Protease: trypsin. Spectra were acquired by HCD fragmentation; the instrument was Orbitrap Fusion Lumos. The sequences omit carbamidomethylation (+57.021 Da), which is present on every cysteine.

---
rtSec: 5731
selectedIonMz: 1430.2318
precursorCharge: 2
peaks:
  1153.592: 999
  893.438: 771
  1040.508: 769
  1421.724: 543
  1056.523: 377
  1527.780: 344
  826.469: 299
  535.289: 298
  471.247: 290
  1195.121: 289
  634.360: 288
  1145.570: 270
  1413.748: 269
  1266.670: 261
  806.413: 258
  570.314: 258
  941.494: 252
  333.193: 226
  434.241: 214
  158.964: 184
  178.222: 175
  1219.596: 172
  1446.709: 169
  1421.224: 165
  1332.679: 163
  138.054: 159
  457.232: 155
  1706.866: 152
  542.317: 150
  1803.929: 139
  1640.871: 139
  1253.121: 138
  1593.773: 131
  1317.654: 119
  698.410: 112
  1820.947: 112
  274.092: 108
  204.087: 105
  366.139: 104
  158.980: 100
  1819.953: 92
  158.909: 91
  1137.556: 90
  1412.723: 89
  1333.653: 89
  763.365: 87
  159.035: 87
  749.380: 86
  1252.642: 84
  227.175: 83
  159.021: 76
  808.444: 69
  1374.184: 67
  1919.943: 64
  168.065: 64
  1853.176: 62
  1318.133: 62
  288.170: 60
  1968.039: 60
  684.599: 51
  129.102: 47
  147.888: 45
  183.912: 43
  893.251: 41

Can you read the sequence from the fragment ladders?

Precursor record: m/z 1430.2318 | charge 2+ | neutral mass 2858.449 Da.

y-ion ladder, read starting at the C-terminus, from H2O plus a proton (19.018):
y2 333.193: +314.175 = a gap that could be K + W
y3 434.241: +101.048 = T
y4 535.289: +101.048 = T
y5 634.360: +99.071 = V
y6 749.380: +115.020 = D
y7 806.413: +57.033 = G
y8 893.438: +87.025 = S
y9 1040.508: +147.070 = F
y10 1153.592: +113.084 = L/I
y11 1266.670: +113.078 = L/I
y12 1413.748: +147.078 = F
y13 1527.780: +114.032 = N
y14 1640.871: +113.091 = L/I
y15 1803.929: +163.058 = Y
Gap from the last y ion to MH+: 1055.53 = a stretch that the mass alone does not identify

With a proton (1.007) as the starting point, the b ladder from the N-terminus reads:
b2 227.175: +226.168 = a gap consistent with L/I + L/I
b4 471.247: +244.072 = a gap that could be D + E, or M(+15.99) + P
b5 570.314: +99.067 = V
b6 698.410: +128.096 = K
b7 826.469: +128.059 = Q
b8 941.494: +115.025 = D
b9 1056.523: +115.029 = D
b10 1219.596: +163.073 = Y
b11 1332.679: +113.083 = L/I
b12 1446.709: +114.030 = N
b13 1593.773: +147.064 = F
b14 1706.866: +113.093 = L/I
b15 1819.953: +113.087 = L/I

So far the sequence reads <226.168><244.072>VKQDDYLNFLLFSGDVTT<314.175>, with masses in place of the unread parts. L stands for leucine or isoleucine, which have the same mass.

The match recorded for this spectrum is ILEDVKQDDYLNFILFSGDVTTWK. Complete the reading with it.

- IL: calculated 226.168, observed 226.168
- ED: calculated 244.070, observed 244.072
- WK: calculated 314.174, observed 314.175
The peptide's calculated mass is 2858.438 Da.

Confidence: high, 99%
Fragment matches: 129.10 = y1-H2O, 227.18 = b2, 333.19 = y2, 434.24 = y3, 457.23 = internal LEDV, 471.25 = b4, 535.29 = y4, 542.32 = a5, 570.31 = b5, 634.36 = y5, 698.41 = b6, 749.38 = y6, 806.41 = y7, 826.47 = b7, 893.44 = y8, 941.49 = b8, 1040.51 = y9, 1056.52 = b9, 1145.57 = y19 2+, 1153.59 = y10, 1195.12 = y20 2+, 1219.60 = b10, 1266.67 = y11, 1332.68 = b11, 1413.75 = y12, 1421.22 = prec-H2O 2+, 1421.72 = prec-NH3 2+, 1446.71 = b12, 1527.78 = y13, 1593.77 = b13, 1640.87 = y14, 1706.87 = b14, 1803.93 = y15, 1819.95 = b15, 1820.95 = b15 iso1